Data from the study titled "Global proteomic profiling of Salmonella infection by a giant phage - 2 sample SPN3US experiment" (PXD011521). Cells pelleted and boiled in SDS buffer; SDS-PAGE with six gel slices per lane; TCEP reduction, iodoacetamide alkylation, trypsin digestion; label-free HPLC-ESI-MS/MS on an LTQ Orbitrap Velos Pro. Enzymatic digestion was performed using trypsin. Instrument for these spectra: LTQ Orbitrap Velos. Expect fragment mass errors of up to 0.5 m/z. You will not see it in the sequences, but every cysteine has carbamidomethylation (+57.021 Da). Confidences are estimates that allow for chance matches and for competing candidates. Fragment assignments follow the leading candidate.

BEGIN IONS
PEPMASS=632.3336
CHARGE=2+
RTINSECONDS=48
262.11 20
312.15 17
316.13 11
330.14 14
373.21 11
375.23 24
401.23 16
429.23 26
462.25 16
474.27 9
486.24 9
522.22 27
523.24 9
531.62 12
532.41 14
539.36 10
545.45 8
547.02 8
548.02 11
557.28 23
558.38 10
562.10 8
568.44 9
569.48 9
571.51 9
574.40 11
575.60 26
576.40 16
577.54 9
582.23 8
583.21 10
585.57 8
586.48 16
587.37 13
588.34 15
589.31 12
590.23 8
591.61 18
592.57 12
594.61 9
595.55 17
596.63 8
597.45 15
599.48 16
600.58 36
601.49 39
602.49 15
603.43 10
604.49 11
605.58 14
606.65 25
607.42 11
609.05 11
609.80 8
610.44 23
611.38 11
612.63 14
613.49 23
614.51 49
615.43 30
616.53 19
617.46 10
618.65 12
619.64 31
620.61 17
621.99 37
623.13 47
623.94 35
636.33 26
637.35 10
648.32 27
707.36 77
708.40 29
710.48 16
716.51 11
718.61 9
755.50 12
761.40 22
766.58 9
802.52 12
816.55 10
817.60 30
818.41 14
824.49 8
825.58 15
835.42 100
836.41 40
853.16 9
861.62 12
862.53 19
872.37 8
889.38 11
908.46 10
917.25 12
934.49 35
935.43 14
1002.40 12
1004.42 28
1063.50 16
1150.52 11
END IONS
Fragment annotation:
y2	262.11
b3-H2O	312.15
b3	330.14
y3	375.23
a4	401.23
b4	429.23
y4	522.22
y4 M+1	523.24
y9 2+	532.41
b10 2+	545.45
b5	557.28
b5 M+1	558.38
parent-H2O 2+	623.13
y5	636.33
y5 M+1	637.35
y6	707.36
y6 M+1	708.40
y7	835.42
y7 M+1	836.41
b8-NH3	872.37
b8	889.38
y8	934.49
y8 M+1	935.43
y9	1063.50
y10	1150.52
Leading candidate: ISEVQANFISR - 0.99
PTMs: none; Calculated monoisotopic mass: 1262.6619 Da; Precursor error: -7.3 ppm; Intensity explained: 35%; Bond coverage: 10 of 10; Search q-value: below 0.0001; Order not shown by the fragments: none